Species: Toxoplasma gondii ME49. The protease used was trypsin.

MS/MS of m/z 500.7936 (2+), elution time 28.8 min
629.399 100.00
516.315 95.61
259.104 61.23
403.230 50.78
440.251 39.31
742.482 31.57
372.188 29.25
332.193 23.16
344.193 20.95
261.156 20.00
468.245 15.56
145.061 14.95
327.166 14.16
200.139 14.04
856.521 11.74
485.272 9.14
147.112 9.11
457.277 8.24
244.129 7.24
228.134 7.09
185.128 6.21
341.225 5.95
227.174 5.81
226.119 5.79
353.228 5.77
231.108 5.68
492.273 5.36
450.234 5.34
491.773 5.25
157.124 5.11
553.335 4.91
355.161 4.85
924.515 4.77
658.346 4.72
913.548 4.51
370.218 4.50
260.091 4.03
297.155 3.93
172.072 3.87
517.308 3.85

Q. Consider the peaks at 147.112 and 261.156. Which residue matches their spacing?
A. The separation is 114.044, consistent with asparagine (N) at residue mass 114.043.

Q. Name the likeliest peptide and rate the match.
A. SGNLLLAANK, 0.99

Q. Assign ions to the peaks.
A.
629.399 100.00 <y6+>
516.315 95.61 <y5+>
259.104 61.23 <b3+>
403.230 50.78 <y4+>
440.251 39.31 <n/a>
742.482 31.57 <y7+>
372.188 29.25 <b4+>
332.193 23.16 <y3+>
344.193 20.95 <a4+>
261.156 20.00 <y2+>
468.245 15.56 <b5-NH3+>
145.061 14.95 <b2+>
327.166 14.16 <n/a>
200.139 14.04 <internal NL-CO>
856.521 11.74 <y8+>
485.272 9.14 <b5+>
147.112 9.11 <y1+>
457.277 8.24 <y9++>
244.129 7.24 <y2-NH3+>
228.134 7.09 <internal NL>
185.128 6.21 <internal LA>
341.225 5.95 <n/a>
227.174 5.81 <internal LL>
226.119 5.79 <n/a>
353.228 5.77 <n/a>
231.108 5.68 <a3+>
492.273 5.36 <n/a>
450.234 5.34 <n/a>
491.773 5.25 <n/a>
157.124 5.11 <n/a>
553.335 4.91 <n/a>
355.161 4.85 <b4-NH3+>
924.515 4.77 <n/a>
658.346 4.72 <n/a>
913.548 4.51 <y9+>
370.218 4.50 <n/a>
260.091 4.03 <n/a>
297.155 3.93 <n/a>
172.072 3.87 <internal GN>
517.308 3.85 <n/a>